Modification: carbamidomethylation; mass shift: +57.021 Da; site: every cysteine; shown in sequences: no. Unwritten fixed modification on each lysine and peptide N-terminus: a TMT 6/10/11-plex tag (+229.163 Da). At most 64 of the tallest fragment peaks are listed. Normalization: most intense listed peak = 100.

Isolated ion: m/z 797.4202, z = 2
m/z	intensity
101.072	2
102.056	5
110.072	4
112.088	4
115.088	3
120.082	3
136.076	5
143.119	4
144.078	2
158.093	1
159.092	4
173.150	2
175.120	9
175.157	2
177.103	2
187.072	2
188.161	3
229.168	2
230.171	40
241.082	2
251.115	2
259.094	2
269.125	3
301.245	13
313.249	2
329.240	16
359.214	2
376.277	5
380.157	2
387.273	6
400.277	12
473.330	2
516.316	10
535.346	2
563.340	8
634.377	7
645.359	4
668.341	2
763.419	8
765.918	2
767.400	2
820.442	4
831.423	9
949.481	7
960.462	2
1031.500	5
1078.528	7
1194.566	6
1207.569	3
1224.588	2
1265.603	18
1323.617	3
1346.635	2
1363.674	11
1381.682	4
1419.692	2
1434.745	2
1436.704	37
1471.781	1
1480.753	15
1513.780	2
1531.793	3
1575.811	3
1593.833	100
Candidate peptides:
  VAYAEGEEERVL: 0.99
Chemical formula: C67[13C]4H113N16[15N]O24
Theoretical neutral mass: 1592.8249 Da
Precursor error: +0.6 ppm
Matched intensity: 68%
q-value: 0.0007
Protein match: Malic enzyme (NADP) (maeB, Q0KCX7)
Location: 460-471
Taxon: Cupriavidus necator
Precursor neutral mass: 1592.826 Da
Cleavage: one end was not made by the enzyme
Residues whose order the peaks leave open: V11-L12
Identified fragments:
102.056	Imm-E
112.088	Imm-R-NH3
136.076	Imm-Y
230.171	tag ion
301.245	a(1)
329.240	b(1)
387.273	y(3)
400.277	b(2)
516.316	y(4)
535.346	a(3)
563.340	b(3)
634.377	b(4)
645.359	y(5)
763.419	b(5)
820.442	b(6)
831.423	y(7)
949.481	b(7)
960.462	y(8)
1031.500	y(9)
1078.528	b(8)
1194.566	y(10)
1207.569	b(9)
1265.603	y(11)
1346.635	b(10)-NH3
1363.674	b(10)
1593.833	p

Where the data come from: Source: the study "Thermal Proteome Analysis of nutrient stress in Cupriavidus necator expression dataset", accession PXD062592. The sample derives from Cupriavidus necator H16. Experimental condition: strain: H16; material: cells. Protein digestion was performed with trypsin. The mass spectrometer used for acquisition was Q Exactive. Peaks come from MaxQuant's processed lists, in which most multiply charged fragments are given as 1+.